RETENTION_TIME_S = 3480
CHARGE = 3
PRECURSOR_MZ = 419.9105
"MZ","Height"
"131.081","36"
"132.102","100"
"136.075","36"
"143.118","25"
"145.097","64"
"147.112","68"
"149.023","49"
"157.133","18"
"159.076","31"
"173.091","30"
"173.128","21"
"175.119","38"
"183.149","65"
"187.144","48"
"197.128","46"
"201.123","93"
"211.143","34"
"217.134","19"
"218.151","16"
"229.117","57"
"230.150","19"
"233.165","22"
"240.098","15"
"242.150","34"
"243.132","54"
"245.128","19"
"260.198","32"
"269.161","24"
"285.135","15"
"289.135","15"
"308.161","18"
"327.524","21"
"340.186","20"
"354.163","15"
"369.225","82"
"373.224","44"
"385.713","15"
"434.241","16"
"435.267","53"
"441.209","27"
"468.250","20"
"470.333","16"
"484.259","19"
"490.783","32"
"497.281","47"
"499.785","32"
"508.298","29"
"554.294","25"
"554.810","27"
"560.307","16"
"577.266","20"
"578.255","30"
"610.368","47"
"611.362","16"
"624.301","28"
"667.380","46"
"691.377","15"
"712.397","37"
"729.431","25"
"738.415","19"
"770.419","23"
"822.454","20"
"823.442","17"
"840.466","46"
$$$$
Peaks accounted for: {"y1": 132.102, "y2-NH3": 243.132, "b8(2+)": 435.267, "a2": 131.081, "y2-H2O": 242.150, "b9(2+)": 499.785, "b9-H2O(2+)": 490.783, "b2": 159.076, "b10-H2O(2+)": 554.810, "b3-H2O": 269.161, "b7-H2O": 738.415}
Rank 1: GTKPFKPLEQL, more likely than not
Measured neutral mass: 1256.710 Da

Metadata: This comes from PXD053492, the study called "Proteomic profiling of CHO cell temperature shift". The specimen is from Cricetulus griseus. Conditions of this sample: strain: CHO-K1 (monoclonal antibody producing); material: cells; medium: SFM-II; treatment: 37 °C (no shift). The sample was digested using trypsin. Spectra from Orbitrap Eclipse, fragmentation method HCD.